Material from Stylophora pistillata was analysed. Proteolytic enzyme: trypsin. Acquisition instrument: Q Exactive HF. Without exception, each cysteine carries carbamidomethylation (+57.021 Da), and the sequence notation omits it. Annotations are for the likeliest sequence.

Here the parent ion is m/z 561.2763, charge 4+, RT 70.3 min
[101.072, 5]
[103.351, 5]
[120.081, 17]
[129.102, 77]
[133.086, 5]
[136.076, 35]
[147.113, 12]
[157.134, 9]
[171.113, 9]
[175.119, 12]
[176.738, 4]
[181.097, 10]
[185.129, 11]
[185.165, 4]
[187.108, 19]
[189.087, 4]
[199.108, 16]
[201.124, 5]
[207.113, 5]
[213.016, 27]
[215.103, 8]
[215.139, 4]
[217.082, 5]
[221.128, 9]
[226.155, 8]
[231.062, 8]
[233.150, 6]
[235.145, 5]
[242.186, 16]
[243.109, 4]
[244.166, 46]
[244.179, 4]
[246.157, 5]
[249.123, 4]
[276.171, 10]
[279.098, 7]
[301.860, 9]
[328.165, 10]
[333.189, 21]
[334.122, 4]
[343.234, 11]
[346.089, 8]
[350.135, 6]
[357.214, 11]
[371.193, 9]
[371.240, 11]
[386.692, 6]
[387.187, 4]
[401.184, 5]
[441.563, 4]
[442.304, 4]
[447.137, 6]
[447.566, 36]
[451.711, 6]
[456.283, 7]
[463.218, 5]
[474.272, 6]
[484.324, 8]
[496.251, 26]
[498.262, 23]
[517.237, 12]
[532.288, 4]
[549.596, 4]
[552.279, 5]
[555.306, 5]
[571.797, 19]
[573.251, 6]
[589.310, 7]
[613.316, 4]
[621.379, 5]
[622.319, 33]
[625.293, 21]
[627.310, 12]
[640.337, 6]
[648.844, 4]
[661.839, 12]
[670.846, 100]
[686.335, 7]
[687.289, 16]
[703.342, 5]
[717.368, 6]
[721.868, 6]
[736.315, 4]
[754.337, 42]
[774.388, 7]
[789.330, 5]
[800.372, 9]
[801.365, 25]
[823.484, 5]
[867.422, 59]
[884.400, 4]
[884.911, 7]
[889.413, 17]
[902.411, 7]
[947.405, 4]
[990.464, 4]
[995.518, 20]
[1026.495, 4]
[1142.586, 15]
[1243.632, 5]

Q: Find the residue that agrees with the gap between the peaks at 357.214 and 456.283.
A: The gap equals 99.069 and corresponds to valine (V), which has a residue mass of 99.068.

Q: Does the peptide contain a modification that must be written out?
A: Yes (deamidation on N5).

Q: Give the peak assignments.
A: 175.119: y1+, 246.157: y2+, 333.189: y3+, 496.251: y4+, 625.293: y5+, 754.337: y6+, 867.422: y7+, 995.518: y8+, 498.262: y8++, 1142.586: y9+, 571.797: y9++, 1243.632: y10+, 622.319: y10++, 670.846: y11++, 447.566: y11+++, 242.186: b2+, 357.214: b3+, 456.283: b4+, 686.335: b6+, 801.365: b7+, 401.184: b7++, 902.411: b8+, 451.711: b8++, 613.316: y10-H2O++, 661.839: y11-H2O++, 884.911: y15-H2O++, 884.400: b8-H2O+, 990.464: b17-NH3++, 171.113: internal-TP-CO, 181.097: internal-TP-H2O, 187.108: internal-DV-CO, 189.087: internal-DT-CO, 199.108: internal-TP, 215.103: internal-DV, 217.082: internal-DT, 221.128: internal-TF-CO, 231.062: internal-N(deam)D, 249.123: internal-TF, 276.171: internal-FK, 346.089: internal-N(deam)DD, 447.137: internal-N(deam)DDT, 474.272: internal-PTFK, 120.081: immonium F, 136.076: immonium Y

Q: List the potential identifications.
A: LKDVN(deam)DDTPTFKLEEYSAR
Probability: 95%
Other contenders: none